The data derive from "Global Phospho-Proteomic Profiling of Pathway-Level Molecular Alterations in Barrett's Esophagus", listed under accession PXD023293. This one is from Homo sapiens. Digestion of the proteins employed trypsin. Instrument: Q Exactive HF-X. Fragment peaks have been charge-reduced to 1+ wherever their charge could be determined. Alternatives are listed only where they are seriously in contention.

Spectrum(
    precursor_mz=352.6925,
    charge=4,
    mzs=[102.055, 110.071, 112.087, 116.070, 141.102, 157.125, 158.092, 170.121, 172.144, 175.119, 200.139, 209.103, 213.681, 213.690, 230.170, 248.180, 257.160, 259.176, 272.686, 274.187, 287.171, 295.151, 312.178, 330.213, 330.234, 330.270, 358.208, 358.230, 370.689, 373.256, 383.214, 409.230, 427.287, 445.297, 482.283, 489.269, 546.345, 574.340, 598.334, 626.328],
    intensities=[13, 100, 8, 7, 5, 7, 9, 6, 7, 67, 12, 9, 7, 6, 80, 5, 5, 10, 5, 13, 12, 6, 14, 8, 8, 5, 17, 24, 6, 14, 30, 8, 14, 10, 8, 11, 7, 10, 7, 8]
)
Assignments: {"y1": 175.119, "y2": 274.187, "y3": 373.256, "b1": 358.230, "b2": 489.269, "b3": 626.328, "b4++": 370.689, "y1-NH3": 158.092, "y2-NH3": 257.160, "a1": 330.234, "a3": 598.334, "immonium H": 110.071, "immonium R-NH3": 112.087, "tag ion": 230.170}
Top hit: (+229.16)-QMHNGTHVVR [confident, 99%]
Modified residues: a TMT 6/10/11-plex tag on the N-terminus; Elemental formula: C56[13C]4H99N20[15N]O16S; Theoretical neutral mass: 1406.7404 Da; Intensity explained: 59%; Bond coverage: 7 of 9; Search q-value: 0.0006; Taxon: Homo sapiens; Neutral mass: 1406.741 Da; Order not fixed by the main ion series: G5-H7